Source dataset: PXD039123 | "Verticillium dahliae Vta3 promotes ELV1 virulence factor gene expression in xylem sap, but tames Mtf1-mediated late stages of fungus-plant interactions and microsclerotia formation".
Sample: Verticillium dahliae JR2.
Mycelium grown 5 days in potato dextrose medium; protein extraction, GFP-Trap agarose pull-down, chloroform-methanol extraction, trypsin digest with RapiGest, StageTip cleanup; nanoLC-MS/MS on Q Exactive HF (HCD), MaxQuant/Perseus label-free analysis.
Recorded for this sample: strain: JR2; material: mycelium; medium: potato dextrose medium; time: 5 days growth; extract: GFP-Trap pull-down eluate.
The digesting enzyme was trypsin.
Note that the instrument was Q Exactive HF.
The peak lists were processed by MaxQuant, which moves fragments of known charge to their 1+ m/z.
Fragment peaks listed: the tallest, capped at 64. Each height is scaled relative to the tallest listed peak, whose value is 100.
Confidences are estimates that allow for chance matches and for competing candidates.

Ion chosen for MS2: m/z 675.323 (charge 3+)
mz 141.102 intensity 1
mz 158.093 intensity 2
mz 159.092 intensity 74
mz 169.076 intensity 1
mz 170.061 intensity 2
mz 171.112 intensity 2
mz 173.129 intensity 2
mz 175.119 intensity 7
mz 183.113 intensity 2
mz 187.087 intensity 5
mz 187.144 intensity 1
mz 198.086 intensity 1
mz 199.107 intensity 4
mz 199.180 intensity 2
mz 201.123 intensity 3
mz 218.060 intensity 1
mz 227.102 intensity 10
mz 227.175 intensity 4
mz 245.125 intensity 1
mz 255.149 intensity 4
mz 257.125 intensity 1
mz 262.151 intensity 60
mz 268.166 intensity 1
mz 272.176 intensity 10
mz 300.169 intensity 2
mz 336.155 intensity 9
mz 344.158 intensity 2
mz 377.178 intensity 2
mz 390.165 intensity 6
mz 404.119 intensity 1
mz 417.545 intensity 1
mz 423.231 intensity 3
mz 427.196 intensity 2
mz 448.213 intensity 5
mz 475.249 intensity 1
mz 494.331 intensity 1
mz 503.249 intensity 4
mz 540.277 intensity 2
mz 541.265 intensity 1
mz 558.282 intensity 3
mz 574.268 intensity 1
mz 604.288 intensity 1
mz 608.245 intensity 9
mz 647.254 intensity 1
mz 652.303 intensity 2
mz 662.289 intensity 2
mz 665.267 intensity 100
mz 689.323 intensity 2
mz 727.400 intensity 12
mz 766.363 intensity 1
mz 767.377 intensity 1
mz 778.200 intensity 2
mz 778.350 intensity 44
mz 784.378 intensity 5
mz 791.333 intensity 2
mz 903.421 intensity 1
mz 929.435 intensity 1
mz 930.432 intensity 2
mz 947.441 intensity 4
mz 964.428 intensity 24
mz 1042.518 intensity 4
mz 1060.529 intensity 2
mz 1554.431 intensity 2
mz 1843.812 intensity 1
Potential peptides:
- LSAGQTPEYLWIGC[Carbamidomethyl]ADSR [99%]
Chemical formula: C88H134N24O29S
Theoretical neutral mass: 2022.9469 Da
Matched intensity: 84%
Backbone bonds with an ion: 12 of 17
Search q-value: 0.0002
Observed mass: 2022.947 Da
Residues whose order the peaks leave open: L1-S2, A3-T6, P7-E8
Interpreted peaks: [(175.119, "y(1)"), (262.151, "y(2)"), (377.178, "y(3)"), (448.213, "y(4)"), (608.245, "y(5)"), (665.267, "y(6)"), (778.350, "y(7)"), (964.428, "y(8)"), (201.123, "b(2)"), (558.282, "b(6)"), (784.378, "b(8)"), (947.441, "b(9)"), (1060.529, "b(10)"), (158.093, "y(1)-NH3"), (245.125, "y(2)-NH3"), (647.254, "y(6)-H2O"), (903.421, "y(16)-H2O^2+"), (183.113, "b(2)-H2O"), (540.277, "b(6)-H2O"), (541.265, "b(6)-NH3"), (929.435, "b(9)-H2O"), (1042.518, "b(10)-H2O"), (173.129, "a(2)"), (171.112, "int. IG"), (199.107, "int. TP"), (218.060, "int. GC[Carbamidomethyl]"), (227.102, "int. PE"), (257.125, "int. AGQ"), (272.176, "int. LW-CO"), (300.169, "int. LW"), (344.158, "int. SAGQ"), (390.165, "int. PEY"), (404.119, "int. GC[Carbamidomethyl]AD"), (503.249, "int. PEYL"), (159.092, "imm. W")]